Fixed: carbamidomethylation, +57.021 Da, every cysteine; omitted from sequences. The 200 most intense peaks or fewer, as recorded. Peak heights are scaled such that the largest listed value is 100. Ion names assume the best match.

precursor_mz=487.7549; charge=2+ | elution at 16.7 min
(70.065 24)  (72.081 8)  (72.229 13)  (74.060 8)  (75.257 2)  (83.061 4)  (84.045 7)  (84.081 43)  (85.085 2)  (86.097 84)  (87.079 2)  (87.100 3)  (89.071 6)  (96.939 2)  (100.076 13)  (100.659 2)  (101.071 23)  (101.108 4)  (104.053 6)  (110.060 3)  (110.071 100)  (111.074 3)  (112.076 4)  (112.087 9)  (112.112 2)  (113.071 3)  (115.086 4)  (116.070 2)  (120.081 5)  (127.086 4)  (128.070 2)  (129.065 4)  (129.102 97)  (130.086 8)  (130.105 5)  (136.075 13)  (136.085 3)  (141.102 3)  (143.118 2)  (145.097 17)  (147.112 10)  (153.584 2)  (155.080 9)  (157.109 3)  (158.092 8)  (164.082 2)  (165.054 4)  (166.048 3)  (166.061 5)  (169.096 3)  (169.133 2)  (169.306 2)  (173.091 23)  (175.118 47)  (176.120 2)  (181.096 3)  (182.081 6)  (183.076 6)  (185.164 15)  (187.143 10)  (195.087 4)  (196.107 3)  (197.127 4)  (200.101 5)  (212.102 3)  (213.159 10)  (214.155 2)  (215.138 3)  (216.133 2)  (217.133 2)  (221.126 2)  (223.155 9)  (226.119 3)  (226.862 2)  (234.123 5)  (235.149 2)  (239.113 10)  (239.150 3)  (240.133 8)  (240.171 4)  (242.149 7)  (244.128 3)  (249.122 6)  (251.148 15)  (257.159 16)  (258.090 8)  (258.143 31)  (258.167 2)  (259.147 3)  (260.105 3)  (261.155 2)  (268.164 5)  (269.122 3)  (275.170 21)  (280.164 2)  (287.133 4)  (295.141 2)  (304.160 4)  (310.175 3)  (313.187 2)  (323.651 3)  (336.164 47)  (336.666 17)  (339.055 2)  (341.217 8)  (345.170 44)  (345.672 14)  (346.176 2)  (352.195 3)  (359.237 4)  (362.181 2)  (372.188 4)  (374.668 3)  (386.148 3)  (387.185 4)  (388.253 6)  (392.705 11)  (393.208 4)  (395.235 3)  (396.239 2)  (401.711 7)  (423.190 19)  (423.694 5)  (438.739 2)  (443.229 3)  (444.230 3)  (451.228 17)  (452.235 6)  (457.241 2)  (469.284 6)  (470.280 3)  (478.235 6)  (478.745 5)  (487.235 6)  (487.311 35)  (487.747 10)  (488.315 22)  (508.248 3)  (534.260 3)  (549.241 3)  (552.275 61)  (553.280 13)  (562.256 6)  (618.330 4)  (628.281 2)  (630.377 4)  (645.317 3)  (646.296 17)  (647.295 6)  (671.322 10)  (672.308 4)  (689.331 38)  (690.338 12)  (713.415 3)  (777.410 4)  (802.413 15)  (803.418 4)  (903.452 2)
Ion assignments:
T immonium	74.060
E-H2O immonium	84.045
L/I immonium	86.097
L/I immonium M+1	87.100
H immonium	110.071
H immonium M+1	111.074
R-NH3 immonium	112.087
F immonium	120.081
a2	145.097
b2-H2O	155.080
y1-H2O	157.109
y1-NH3	158.092
b2	173.091
y1	175.118
y1 M+1	176.120
internal TL-CO	187.143
internal TL-H2O	197.127
internal TL	215.138
internal TF-CO	221.126
internal LH-CO	223.155
internal HT	239.113
internal TF	249.122
internal LH	251.148
b3-H2O	268.164
y2-NH3	287.133
y2	304.160
y5-H2O++	336.164
y5-H2O++ M+1	336.666
y5++	345.170
y5++ M+1	345.672
y5++ M+2	346.176
internal TLH	352.195
y6-H2O++	392.705
y6-H2O++ M+1	393.208
y6++	401.711
y7-H2O++	443.229
y3	451.228
y3 M+1	452.235
parent-H2O++	478.745
y4-H2O	534.260
y4	552.275
y4 M+1	553.280
y5-H2O	671.322
y5-NH3	672.308
y5	689.331
y5 M+1	690.338
y6	802.413
y6 M+1	803.418
Candidate peptides:
1. ATLHTFER	secure, 99%
PTMs: none; Error: -3.0 ppm; Explained intensity: 49%; Bond coverage: 6 of 7; Protein match: Putative Cell division protein DivIVA (NITMOv2_0633, A0A0K2G888); Location: 138-145; Taxon: Nitrospira moscoviensis; Order not shown by the fragments: A1-T2

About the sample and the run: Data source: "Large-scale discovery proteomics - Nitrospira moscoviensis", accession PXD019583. The sample originates from Nitrospira moscoviensis. The digesting enzyme was trypsin. The experiment used Q Exactive as its mass spectrometer.